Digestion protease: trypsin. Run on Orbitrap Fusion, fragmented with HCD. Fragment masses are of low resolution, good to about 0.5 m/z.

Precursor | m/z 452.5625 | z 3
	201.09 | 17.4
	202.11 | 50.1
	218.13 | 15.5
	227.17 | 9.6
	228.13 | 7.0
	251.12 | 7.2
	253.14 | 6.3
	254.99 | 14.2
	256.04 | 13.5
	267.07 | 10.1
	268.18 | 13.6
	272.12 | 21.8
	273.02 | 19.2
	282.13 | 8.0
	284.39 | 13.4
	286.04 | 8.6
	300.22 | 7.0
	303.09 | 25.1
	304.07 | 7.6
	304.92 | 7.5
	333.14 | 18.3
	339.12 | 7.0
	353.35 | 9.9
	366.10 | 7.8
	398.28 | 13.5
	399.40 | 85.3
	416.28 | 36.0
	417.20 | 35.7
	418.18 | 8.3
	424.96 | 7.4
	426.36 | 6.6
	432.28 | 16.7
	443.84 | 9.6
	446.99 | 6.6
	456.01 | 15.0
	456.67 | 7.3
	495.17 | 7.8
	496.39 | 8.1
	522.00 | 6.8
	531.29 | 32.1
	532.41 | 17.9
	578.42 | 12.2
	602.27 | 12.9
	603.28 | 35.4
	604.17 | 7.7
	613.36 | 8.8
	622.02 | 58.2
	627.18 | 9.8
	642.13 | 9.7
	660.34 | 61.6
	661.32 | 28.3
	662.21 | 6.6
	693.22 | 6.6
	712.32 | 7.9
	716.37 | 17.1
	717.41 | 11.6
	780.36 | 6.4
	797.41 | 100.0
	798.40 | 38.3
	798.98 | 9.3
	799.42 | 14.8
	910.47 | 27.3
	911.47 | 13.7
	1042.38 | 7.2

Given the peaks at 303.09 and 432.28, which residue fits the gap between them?
With a residue mass of 129.04, glutamate (E) matches the gap of 129.19.

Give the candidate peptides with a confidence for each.
LSNMLHEVEQR (0.99)

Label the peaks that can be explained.
- 303.09: y2+ +QR
- 432.28: y3+ +E
- 531.29: y4+ +V
- 660.34: y5+ +E
- 797.41: y6+ +H
- 399.40: y6++
- 910.47: y7+ +L
- 456.01: y7++
- 578.42: y9++ +NM
- 622.02: y10++ +S
- 201.09: b2+ +LS
- 780.36: y6-NH3+
- 661.32: y5+ iso1
- 798.40: y6+ iso1
- 911.47: y7+ iso1

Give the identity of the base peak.
mz=797.41; ion=y6+; description=the last 6 residues (HEVEQR), charge 1+

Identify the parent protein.
BEL1-like homeodomain protein 1 (BLH1, Q9SJ56), residues 275 to 285 (other genes whose proteins hold it: 2).